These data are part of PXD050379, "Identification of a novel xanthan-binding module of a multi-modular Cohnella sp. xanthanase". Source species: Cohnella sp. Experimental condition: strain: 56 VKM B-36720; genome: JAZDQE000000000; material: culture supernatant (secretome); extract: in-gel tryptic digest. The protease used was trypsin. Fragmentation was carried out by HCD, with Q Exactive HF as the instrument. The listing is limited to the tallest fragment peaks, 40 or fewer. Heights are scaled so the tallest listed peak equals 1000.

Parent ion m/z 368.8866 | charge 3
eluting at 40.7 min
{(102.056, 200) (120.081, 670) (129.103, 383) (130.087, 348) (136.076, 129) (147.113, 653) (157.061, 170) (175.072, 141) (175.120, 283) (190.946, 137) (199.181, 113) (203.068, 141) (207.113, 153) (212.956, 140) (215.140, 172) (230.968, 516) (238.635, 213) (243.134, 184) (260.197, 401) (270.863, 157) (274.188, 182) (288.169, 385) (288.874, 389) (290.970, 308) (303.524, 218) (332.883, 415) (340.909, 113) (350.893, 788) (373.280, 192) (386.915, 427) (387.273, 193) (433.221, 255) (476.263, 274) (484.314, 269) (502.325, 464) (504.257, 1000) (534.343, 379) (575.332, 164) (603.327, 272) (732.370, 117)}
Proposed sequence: FREAVEIIK
Estimated confidence: high, 99%
Mods: none | Theoretical neutral mass: 1103.6339 Da | Bond coverage: 6 of 8 | From protein: Manganese catalase family protein (KB449_07490, A0ABT6TG38) | Residues: 172-180 | Stretches of unproven order: F1-E3
Annotated peaks: E immonium 102.056; F immonium 120.081; y1-H2O 129.103; y1-NH3 130.087; y1 147.113; y2 260.197; y3 373.280; b3 433.221; a4 476.263; y4-H2O 484.314; y4 502.325; b4 504.257; a5 575.332; b5 603.327; b6 732.370